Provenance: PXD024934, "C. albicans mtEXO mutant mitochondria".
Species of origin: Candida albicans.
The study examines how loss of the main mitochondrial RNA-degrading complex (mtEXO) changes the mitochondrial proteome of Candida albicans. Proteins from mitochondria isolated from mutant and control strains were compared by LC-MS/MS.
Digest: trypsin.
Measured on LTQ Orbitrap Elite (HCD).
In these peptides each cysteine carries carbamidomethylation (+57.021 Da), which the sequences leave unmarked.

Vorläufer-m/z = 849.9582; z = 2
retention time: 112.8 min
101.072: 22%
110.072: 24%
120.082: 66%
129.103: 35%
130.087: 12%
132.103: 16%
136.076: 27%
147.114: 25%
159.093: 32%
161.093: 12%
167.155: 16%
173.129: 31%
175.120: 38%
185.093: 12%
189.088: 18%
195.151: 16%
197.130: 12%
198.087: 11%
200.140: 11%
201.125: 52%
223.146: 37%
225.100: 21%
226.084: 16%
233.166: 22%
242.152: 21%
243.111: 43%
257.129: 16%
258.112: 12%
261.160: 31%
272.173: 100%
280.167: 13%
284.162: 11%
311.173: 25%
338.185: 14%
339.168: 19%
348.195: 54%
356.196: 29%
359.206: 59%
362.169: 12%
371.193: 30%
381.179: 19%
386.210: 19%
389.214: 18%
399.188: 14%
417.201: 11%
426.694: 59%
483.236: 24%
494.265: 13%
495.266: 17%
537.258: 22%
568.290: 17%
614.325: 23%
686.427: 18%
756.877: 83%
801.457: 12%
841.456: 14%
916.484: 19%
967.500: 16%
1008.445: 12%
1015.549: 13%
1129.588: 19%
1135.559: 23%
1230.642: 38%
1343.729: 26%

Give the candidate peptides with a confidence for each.
QNILTNVDDLTIPSR (confidence 0.99)

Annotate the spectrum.
359.21 y3+; 243.11 b2+; 175.12 y1+; 1230.64 y11+; 356.20 b3+; 1343.73 y12+; 101.07 a1+; 225.10 b2-H2O+; 1129.59 y10+; 339.17 b3-NH3+; 916.48 y8+; 686.43 y6+; 226.08 b2-NH3+; 338.19 b3-H2O+; 841.46 parent-NH3++; 1015.55 y9+; 801.46 y7+

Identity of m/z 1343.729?
The peak at m/z 1343.729 belongs to y12+, i.e. the last 12 residues (LTNVDDLTIPSR), charge 1+.

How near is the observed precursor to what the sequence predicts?
The calculated m/z equals 849.9547; accordingly, the error equals +4.1 ppm.

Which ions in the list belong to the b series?
b2 and b3.

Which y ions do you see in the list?
y1, y3, y6, y7, y8, y9, y10, y11 and y12.